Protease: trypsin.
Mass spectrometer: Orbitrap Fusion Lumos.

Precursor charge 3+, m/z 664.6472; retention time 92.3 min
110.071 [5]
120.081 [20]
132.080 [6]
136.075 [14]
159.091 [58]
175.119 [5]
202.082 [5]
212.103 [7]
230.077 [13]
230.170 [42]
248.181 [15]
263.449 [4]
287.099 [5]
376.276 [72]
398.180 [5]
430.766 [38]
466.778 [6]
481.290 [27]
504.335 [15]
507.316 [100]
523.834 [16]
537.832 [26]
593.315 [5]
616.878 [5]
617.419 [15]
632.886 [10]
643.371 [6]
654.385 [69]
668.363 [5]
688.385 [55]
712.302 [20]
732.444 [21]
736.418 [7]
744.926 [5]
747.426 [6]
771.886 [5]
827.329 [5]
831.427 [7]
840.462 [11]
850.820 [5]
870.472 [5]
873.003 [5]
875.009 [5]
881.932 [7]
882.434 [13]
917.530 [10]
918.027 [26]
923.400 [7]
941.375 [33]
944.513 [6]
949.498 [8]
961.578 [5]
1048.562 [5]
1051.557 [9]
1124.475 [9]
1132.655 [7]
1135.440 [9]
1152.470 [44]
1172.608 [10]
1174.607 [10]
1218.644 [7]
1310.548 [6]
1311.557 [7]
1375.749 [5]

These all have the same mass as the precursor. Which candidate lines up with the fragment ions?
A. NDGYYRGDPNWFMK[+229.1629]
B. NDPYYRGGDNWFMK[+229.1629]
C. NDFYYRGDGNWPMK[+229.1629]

Pick A, NDGYYRGDPNWFMK[+229.1629].

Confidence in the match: firm, 99%
Ion assignments:
- 507.316: y2
- 376.276: y1
- 654.385: y3
- 159.091: W immonium
- 1152.470: b10
- 230.170: tag ion
- 941.375: b8
- 120.081: F immonium
- 136.075: Y immonium
- 230.077: b2
- 882.434: y12²⁺ 13C
- 840.462: y4
- 1135.440: b10-NH3
- 1124.475: a10
- 1051.557: y6
- 212.103: int(PN)
- 881.932: y12²⁺
- 202.082: a2
- 771.886: y10²⁺
- 398.180: int(PNW)
- 287.099: b3